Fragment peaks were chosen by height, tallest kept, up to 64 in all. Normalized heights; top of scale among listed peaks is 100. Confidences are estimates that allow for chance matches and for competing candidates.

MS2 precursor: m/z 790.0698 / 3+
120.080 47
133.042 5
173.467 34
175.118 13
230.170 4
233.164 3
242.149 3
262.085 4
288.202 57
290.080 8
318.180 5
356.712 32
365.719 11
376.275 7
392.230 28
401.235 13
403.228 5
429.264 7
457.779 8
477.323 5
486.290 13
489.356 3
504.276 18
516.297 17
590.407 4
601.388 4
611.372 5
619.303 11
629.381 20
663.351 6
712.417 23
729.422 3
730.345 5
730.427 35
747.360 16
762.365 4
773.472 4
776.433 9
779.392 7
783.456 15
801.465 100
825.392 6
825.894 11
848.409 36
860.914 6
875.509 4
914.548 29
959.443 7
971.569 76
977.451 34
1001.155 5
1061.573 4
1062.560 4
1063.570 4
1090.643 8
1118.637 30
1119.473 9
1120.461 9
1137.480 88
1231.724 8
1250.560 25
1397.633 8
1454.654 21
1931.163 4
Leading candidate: [+229.1629]-QASLTAIGFIC[+57.0215]ETQDTDLR (confidence 99%)
Modified residues: a TMT 6/10/11-plex tag on the N-terminus and carbamidomethylation on C11
Calculated monoisotopic mass: 2367.1943 Da
Precursor mass error: -2.8 ppm
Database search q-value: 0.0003
Source protein: Importin-95 (CTHT_0012280, G0S143)
Residues: 152-170
Precursor neutral mass: 2367.188 Da
What each peak is:
- 801.465: b6+
- 1137.480: y9+
- 971.569: b8+
- 288.202: y2+
- 120.080: imm F
- 848.409: y7+
- 730.427: b5+
- 977.451: y8+
- 1118.637: b9+
- 914.548: b7+
- 1250.560: y10+
- 712.417: b5-H2O+
- 1454.654: y12+
- 629.381: b4+
- 504.276: y4+
- 516.297: b3+
- 747.360: y6+
- 783.456: b6-H2O+
- 175.118: y1+
- 619.303: y5+
- 1119.473: y9-H2O+
- 1120.461: y9-NH3+
- 290.080: int. C[+57.0215]E
- 1231.724: b10+
- 1397.633: y11+
- 1090.643: a9+
- 959.443: y8-H2O+
- 429.264: b2+
- 403.228: y3+
- 611.372: b4-H2O+
- 318.180: int. IGF
- 133.042: imm C(cam)
- 601.388: a4+
- 230.170: intact tag
- 262.085: int. C[+57.0215]E-CO
- 773.472: a6+
- 242.149: int. AIG

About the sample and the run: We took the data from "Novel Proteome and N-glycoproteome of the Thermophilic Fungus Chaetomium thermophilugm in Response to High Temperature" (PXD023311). The sample comes from Thermochaetoides thermophila. The sample was digested using trypsin. For these measurements the instrument was Q Exactive Plus and fragmentation was done by HCD.